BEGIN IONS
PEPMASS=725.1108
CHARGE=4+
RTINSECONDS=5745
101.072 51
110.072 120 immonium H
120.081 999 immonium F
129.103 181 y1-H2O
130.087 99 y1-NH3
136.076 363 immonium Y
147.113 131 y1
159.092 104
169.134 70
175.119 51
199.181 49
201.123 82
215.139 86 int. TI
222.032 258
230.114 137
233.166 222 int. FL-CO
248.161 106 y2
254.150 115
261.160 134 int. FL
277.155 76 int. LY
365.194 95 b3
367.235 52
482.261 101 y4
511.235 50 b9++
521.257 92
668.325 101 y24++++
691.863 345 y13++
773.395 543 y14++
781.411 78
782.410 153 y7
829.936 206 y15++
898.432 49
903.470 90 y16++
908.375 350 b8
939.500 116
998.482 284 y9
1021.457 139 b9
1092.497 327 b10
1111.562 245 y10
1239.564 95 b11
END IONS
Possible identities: {"INHPDSEDLAFLYGTILTDGKDAYTK": "99%"}
Modifications: none | Elemental formula: C130H197N31O44 | Theoretical neutral mass: 2896.4131 Da | Mass error: +0.4 ppm | Protein's organism: Homo sapiens | Observed mass: 2896.414 Da | Order not shown by the fragments: I1-N2, P4-D8, G14-I16, T18-D19, G20-D22, A23-Y24

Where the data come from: The sample was taken from Homo sapiens. Sample details: material: kidney tissue; method: LC-MS/MS, Q Exactive HF. The digesting enzyme was trypsin. These are HCD spectra.